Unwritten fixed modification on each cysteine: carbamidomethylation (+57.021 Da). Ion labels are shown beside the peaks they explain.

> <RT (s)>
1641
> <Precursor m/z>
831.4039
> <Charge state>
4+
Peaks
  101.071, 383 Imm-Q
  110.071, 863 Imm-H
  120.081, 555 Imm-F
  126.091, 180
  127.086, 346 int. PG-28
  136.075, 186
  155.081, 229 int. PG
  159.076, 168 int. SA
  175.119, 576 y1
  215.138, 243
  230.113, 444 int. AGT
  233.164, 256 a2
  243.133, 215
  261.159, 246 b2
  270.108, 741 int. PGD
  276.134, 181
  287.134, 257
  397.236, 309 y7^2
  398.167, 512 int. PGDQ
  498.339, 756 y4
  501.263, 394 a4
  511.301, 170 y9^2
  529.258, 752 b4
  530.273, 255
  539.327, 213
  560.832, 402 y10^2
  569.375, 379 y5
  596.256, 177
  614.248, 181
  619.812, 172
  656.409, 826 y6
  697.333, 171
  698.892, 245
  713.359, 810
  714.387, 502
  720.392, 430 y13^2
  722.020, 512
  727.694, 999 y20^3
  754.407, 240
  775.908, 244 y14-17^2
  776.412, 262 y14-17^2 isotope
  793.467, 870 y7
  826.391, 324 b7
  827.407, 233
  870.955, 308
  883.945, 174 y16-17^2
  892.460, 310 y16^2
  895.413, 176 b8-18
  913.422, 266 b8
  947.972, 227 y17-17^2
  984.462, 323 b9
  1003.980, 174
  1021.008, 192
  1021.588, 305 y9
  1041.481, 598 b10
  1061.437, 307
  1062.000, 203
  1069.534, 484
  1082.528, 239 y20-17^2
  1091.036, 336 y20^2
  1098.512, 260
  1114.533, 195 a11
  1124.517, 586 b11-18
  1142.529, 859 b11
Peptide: FLMHPAESAGTPGDQSEQGFDVGK(carb)HSAPLLR - good
Mass error: +0.8 ppm; Share of listed intensity explained: 71%; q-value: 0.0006; Protein match: Transcriptional regulatory protein (SCO1210, Q9FCA3); Position in protein: 111-141; Organism: Streptomyces coelicolor; Observed mass: 3321.586 Da; Order not shown by the fragments: F1-L2, M3-H4, P5-E7, P12-Q15, S16-Q18, G19-D21, G23-K24, P28-L30

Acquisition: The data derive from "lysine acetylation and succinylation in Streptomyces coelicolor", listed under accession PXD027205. This sample is of Streptomyces coelicolor origin. The sample: strain: M145; material: mycelium cells; medium: TSB with 50 mM glucose; time: log phase, 2 days. Enzymatic digestion was performed using trypsin. Precursors were fragmented using HCD; instrument: Q Exactive HF-X.